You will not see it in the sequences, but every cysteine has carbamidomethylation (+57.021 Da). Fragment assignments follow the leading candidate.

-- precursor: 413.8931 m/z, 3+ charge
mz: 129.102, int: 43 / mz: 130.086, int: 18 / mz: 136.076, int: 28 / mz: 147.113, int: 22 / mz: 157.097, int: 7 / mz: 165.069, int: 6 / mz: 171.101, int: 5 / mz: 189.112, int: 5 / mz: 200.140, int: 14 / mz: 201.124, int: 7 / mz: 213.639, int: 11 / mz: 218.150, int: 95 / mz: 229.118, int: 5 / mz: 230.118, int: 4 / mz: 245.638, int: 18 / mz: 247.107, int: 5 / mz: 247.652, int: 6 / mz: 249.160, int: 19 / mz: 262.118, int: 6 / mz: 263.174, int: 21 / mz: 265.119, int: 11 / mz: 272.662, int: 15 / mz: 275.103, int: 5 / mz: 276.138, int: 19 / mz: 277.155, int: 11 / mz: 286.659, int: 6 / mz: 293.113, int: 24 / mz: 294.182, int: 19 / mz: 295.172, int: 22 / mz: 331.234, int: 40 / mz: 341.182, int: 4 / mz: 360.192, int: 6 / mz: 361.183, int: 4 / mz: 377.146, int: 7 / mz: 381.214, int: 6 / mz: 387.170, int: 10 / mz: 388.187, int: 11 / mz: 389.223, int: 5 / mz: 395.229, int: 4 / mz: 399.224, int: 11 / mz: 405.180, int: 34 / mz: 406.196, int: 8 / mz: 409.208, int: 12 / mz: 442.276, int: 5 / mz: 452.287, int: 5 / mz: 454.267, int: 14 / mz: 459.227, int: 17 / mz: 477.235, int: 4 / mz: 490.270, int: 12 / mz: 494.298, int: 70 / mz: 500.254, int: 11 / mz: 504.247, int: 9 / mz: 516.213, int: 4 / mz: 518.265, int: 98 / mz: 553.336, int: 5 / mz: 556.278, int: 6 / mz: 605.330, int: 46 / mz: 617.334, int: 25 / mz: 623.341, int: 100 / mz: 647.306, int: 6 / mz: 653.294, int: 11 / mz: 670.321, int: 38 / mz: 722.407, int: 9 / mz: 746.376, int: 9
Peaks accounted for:
147.113,y1
218.150,y2
331.234,y3
494.298,y4
247.652,y4(2+)
623.341,y5
722.407,y6
276.138,b2
405.180,b3
518.265,b4
617.334,b5
746.376,b6
129.102,y1-18
130.086,y1-17
200.140,y2-18
201.124,y2-17
605.330,y5-18
341.182,b3-64
387.170,b3-18
454.267,b4-64
500.254,b4-18
553.336,b5-64
490.270,a4
229.118,int. VE
249.160,int. YI-28
265.119,int. EY-28
275.103,int. EY-18
277.155,int. YI
293.113,int. EY
388.187,int. EYI-18
406.196,int. EYI
477.235,int. EYIA
136.076,Imm-Y
Peptide: M(+15.99)KELVEYIAK
P(correct): 99%
Modifications: oxidation on M1
Chemical formula: C56H94N12O17S
Theoretical neutral mass: 1238.6581 Da
Matched intensity: 73%
Cleavages seen: 8 of 9
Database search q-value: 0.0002
Protein match: RNA-binding protein KhpA (khpA, A0A916KLZ8)
Residues the ladder does not order: M1-K2

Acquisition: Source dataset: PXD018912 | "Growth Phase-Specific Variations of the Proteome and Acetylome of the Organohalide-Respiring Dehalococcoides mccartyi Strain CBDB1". Sample organism: Dehalococcoides mccartyi CBDB1. Conditions of this sample: strain: CBDB1; material: cells; medium: carbonate-buffered synthetic medium with acetate, hydrogen and 1,2,3-trichlorobenzene. The protease used was trypsin.